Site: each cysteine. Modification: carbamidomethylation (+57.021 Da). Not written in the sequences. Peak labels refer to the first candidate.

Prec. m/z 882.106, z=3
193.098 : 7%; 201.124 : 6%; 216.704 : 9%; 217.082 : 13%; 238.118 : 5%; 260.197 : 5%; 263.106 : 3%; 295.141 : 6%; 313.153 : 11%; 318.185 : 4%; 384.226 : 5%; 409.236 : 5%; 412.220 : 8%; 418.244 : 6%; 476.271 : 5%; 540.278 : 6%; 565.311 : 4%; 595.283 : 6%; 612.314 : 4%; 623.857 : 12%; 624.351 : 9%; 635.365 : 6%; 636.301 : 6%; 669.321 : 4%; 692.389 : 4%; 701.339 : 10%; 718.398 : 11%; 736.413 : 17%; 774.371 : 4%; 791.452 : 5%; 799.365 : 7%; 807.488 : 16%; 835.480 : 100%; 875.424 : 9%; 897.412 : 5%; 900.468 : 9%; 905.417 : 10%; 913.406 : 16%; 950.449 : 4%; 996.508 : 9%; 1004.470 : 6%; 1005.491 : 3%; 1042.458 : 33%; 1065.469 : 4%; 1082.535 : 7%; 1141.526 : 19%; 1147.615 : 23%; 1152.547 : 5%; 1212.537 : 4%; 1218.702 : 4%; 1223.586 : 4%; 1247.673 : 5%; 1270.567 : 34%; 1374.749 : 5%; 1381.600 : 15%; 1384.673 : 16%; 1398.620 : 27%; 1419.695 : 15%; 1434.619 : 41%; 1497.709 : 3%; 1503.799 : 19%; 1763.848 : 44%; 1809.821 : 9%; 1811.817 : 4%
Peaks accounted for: 260.197 = y2 +LK | 476.271 = y4 +SE | 636.301 = y5 +C | 799.365 = y6 +Y | 913.406 = y7 +N | 1042.458 = y8 +E | 1141.526 = y9 +V | 1270.567 = y10 +E | 1398.620 = y11 +Q | 1497.709 = y12 +V | 1809.821 = y15 +PTN | 905.417 = y15++ | 1005.491 = y17++ +TV | 635.365 = b5 | 318.185 = b5++ | 736.413 = b6 +T | 835.480 = b7 +V | 418.244 = b7++ | 1147.615 = b10 +PTN | 623.857 = b11++ +V | 1374.749 = b12 +Q | 1503.799 = b13 +E | 1381.600 = y11-NH3 | 718.398 = b6-H2O | 409.236 = b7-H2O++ | 565.311 = b10-H2O++ | 996.508 = b17-NH3++ | 807.488 = a7 | 201.124 = internal TV | 217.082 = internal SE | 295.141 = internal PTN-H2O | 313.153 = internal PTN | 412.220 = internal VPTN | 540.278 = internal PTNVQ | 669.321 = internal PTNVQE
Matches:
1) LREVHTVPTNVQEVENYCSELK | very high, 99%
Monoisotopic mass: 2643.2963 Da
Share of listed intensity explained: 65%
Species: Danio rerio

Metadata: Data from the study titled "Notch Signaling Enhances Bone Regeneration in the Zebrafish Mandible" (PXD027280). The origin of the sample is Danio rerio. Sample conditions: material: regenerating mandible tissue. Protease used: trypsin. Instrument for these spectra: Q Exactive HF. These are deconvoluted peaks, so an ion of higher charge, the precursor included, can appear at its 1+ m/z.